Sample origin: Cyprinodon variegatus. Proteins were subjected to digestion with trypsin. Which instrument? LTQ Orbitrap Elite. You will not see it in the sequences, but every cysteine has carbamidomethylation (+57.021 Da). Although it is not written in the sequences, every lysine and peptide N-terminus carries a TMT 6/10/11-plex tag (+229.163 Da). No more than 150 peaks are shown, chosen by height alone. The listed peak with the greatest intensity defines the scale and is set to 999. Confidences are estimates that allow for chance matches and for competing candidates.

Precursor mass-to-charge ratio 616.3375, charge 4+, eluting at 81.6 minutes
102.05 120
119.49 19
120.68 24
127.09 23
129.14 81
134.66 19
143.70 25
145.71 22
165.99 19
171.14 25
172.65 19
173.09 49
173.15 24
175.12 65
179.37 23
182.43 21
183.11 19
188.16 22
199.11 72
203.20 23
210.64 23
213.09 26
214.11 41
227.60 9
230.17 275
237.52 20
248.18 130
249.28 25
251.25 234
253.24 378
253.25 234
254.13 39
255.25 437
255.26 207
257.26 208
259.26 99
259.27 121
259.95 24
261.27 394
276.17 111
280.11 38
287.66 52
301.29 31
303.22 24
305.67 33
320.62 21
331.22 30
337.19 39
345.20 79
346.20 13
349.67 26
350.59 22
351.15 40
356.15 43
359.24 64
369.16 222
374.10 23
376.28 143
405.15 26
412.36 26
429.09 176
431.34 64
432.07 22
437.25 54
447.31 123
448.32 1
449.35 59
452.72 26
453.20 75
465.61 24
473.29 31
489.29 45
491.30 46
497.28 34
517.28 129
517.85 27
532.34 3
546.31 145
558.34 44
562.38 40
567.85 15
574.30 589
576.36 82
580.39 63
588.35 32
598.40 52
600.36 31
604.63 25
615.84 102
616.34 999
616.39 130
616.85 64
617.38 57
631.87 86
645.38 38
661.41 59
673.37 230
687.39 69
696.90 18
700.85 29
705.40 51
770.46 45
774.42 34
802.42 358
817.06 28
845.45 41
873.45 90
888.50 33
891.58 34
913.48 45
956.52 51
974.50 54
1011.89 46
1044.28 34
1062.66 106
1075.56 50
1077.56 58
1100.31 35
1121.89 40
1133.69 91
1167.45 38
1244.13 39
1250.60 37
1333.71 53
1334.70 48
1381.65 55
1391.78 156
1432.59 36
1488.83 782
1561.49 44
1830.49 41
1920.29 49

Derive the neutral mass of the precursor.
Mass (neutral) 2461.321 Da, computed as (m/z − 1.00728) × 4.

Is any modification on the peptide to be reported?
None.

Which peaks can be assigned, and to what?
376.28  y1
447.31  y2
576.36  y3
705.40  y4
1062.66  y5
1133.69  y6
631.87  y7(2+)
1391.78  y8
1488.83  y9
331.22  b1
574.30  b3
673.37  b4
802.42  b5
873.45  b6
974.50  b7
558.34  y3-H2O
687.39  y4-H2O
303.22  a1
546.31  a3
645.38  a4
774.42  a5
845.45  a6
616.34  precursor(4+)
356.15  int PEE
913.48  int PEEAKE
102.05  E immonium
230.17  intact tag
129.14  reporter
448.32  y2 isotope

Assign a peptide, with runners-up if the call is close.
TNEVEATPEEAKEEAK (secure)

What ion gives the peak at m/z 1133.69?
The ion observed at m/z 1133.69 is y6. It represents the last 6 residues (AKEEAK), charge 1+.

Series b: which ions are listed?
b1, b3, b4, b5, b6 and b7.

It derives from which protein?
High mobility group nucleosomal binding domain 7 (A0A3Q2GDD8), residues 74 to 89.